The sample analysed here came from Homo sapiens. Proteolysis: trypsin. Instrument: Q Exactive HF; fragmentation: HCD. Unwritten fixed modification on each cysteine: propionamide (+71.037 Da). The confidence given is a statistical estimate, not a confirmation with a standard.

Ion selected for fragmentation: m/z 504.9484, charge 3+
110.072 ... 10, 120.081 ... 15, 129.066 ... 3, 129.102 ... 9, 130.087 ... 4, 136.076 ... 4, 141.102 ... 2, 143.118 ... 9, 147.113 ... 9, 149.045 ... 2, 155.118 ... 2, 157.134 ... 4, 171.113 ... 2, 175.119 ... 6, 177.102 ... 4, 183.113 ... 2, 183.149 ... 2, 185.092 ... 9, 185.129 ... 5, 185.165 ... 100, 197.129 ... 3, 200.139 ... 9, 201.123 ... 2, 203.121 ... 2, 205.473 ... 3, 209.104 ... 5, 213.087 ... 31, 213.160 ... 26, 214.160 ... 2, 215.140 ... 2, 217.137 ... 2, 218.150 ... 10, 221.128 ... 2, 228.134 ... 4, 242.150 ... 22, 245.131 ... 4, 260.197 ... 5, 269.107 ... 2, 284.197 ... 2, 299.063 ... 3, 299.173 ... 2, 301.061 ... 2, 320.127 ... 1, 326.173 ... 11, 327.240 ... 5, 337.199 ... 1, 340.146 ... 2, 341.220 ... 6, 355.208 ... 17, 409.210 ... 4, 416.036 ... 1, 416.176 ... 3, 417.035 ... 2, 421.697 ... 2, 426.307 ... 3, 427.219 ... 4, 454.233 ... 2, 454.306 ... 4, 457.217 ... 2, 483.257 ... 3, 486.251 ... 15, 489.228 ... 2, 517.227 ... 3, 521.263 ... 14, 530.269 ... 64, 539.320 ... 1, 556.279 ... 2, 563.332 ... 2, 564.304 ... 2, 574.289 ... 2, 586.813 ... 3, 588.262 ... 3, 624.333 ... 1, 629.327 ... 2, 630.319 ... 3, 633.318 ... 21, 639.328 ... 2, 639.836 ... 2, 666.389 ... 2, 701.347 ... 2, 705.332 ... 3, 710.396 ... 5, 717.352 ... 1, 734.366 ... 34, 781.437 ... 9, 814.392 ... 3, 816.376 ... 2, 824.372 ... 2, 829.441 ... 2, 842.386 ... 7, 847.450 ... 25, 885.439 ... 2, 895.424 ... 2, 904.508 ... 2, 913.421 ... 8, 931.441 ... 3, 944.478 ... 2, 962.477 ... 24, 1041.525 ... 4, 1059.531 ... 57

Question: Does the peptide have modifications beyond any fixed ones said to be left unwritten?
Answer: No, there is none to report.

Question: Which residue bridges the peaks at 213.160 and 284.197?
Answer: The match is alanine (A): gap 71.037, residue mass 71.037.

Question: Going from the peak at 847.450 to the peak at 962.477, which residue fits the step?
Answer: Subtraction gives 115.027, which matches the residue mass of aspartate (D) (115.027).

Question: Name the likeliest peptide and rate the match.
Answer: VIAGLPDLTFMHAK (0.99)

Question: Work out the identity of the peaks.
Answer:
ion	m/z
a2	185.165
y9++	530.269
y9	1059.531
y6	734.366
int PD	213.087
b2	213.160
y7	847.450
y8	962.477
int IAG	242.150
y5	633.318
y3	355.208
imm. F	120.081
y4	486.251
y9-H2O++	521.263
int LPD	326.173
y2	218.150
imm. H	110.072
y1	147.113
int GL-CO	143.118
y2-H2O	200.139
y1-H2O	129.102
int PD-CO	185.092
b4	341.220
int HA	209.104
int IA	185.129
y9-H2O	1041.525
b5	454.306
int PDLT	427.219
y1-NH3	130.087
int IA-CO	157.134
int FMH	416.176
int TFMH	517.227
y10++	586.813
int LT-H2O	197.129
int PDLTFM	705.332
a5	426.307
int AG	129.066
int MH	269.107
int GL	171.113
y2-NH3	201.123
b3	284.197
int MHA	340.146
int LT	215.140
int PDLTF	574.289
y7-H2O	829.441
b7	666.389
y3-H2O	337.199

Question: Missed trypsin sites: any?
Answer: None present.

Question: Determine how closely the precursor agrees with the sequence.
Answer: The error is +4.2 ppm, given a calculated m/z of 504.9463.